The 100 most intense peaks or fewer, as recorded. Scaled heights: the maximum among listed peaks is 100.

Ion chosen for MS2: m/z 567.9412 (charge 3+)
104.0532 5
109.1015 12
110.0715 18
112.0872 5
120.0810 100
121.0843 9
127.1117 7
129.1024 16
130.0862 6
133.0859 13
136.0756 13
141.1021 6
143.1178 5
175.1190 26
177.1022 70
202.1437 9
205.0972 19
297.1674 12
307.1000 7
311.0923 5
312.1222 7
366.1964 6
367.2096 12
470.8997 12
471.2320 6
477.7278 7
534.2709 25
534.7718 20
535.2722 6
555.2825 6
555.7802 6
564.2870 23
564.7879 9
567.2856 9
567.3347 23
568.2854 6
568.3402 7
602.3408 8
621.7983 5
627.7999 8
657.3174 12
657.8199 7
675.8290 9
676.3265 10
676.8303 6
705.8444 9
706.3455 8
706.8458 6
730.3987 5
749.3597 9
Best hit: GFSPADIFVQWLQR with a calcium ion in place of two protons (+37.947 Da) (unlocalised)
Match confidence: high, 90%
Precursor neutral mass: 1700.802 Da
Fragment assignments:
m/z 112.0872: imm R-NH3
m/z 120.0810: imm F
m/z 121.0843: imm F 13C
m/z 175.1190: y_1
m/z 177.1022: a_2
m/z 205.0972: b_2
m/z 470.8997: y_11+++
m/z 471.2320: y_11+++ 13C
m/z 602.3408: y_4
m/z 621.7983: y_9++
m/z 657.3174: y_10++
m/z 657.8199: y_10++ 13C
m/z 705.8444: y_11++
m/z 706.3455: y_11++ 13C
m/z 706.8458: y_11++ 13C2
m/z 730.3987: y_5
m/z 749.3597: y_12++

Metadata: Sample organism: Rattus norvegicus. The sample: method: nanoLC-MS/MS, data-dependent acquisition, label-free. Digest: trypsin.